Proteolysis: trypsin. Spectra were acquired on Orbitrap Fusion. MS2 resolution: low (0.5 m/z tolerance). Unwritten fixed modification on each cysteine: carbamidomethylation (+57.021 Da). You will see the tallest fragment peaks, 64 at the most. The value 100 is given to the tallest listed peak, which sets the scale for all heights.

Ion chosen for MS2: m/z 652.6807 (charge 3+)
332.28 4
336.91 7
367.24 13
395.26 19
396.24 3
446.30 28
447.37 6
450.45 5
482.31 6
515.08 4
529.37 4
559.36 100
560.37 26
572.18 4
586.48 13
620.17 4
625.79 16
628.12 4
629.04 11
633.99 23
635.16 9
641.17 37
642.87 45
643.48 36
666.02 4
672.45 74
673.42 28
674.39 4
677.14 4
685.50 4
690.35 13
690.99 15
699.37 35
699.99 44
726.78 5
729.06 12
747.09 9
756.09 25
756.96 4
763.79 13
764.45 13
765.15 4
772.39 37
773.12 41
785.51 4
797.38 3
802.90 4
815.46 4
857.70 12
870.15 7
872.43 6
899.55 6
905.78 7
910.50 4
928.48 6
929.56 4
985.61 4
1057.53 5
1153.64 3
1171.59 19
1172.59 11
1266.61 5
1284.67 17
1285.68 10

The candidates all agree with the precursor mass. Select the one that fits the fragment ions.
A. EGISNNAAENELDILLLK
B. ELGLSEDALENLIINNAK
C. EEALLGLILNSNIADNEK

ELGLSEDALENLIINNAK (B).

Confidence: 99%
Fragment matches:
- y3 +NAK, 332.28
- y4 +N, 446.30
- y5 +I, 559.36
- y6 +I, 672.45
- y6²⁺, 336.91
- y7 +L, 785.51
- y8 +N, 899.55
- y8²⁺, 450.45
- y9²⁺ +E, 515.08
- y13²⁺, 729.06
- y14²⁺ +S, 772.39
- y16²⁺ +GL, 857.70
- b8, 815.46
- b9 +L, 928.48
- b10 +E, 1057.53
- b10²⁺, 529.37
- b11 +N, 1171.59
- b11²⁺, 586.48
- b12 +L, 1284.67
- b12²⁺, 642.87
- b13²⁺ +I, 699.37
- b14²⁺ +I, 756.09
- b16²⁺ +NN, 870.15
- b4-H2O, 395.26
- b5-H2O, 482.31
- b8-H2O, 797.38
- b9-H2O, 910.50
- b11-H2O, 1153.64
- b12-H2O, 1266.61
- b12-H2O²⁺, 633.99
- b13-H2O²⁺, 690.35
- b14-H2O²⁺, 747.09
- b4-H2O 13C, 396.24
- y4 13C, 447.37
- y5 13C, 560.37
- y6 13C, 673.42
- b9 13C, 929.56
- b11 13C, 1172.59
- b12 13C, 1285.68